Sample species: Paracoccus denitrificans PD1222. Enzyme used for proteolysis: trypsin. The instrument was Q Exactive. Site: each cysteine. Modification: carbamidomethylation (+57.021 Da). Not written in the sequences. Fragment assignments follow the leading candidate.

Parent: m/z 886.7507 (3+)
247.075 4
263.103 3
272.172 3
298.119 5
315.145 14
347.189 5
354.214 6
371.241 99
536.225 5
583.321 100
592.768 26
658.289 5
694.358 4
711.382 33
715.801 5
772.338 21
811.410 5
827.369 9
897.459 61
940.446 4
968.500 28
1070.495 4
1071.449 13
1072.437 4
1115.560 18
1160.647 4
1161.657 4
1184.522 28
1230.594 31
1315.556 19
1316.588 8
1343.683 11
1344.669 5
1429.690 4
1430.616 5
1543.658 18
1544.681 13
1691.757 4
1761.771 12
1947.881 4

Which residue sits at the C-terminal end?
Arginine [R].

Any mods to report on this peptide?
No modification to report.

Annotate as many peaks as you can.
internal DM 247.075
internal DF 263.103
internal WQ 315.145
y6-H2O++ 347.189
y3-NH3 354.214
y3 371.241
b5 583.321
b10++ 592.768
b11++ 658.289
y6-NH3 694.358
y6 711.382
b13++ 772.338
b7 811.410
y7 897.459
b8 940.446
y8 968.500
y9 1115.560
b10 1184.522
y10 1230.594
b11 1315.556
y11 1343.683
b13 1543.658
b15 1761.771
b16 1947.881

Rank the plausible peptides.
1. LPTRDPMEEDMLDFAWQPDPVR - very high

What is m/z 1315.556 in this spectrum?
Identity of m/z 1315.556: b11 - the first 11 residues (LPTRDPMEEDM), charge 1+.

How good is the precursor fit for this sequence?
The calculated value is m/z 886.7491, and the resulting error is +1.8 ppm.

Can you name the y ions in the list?
y3, y6, y7, y8, y9, y10 and y11.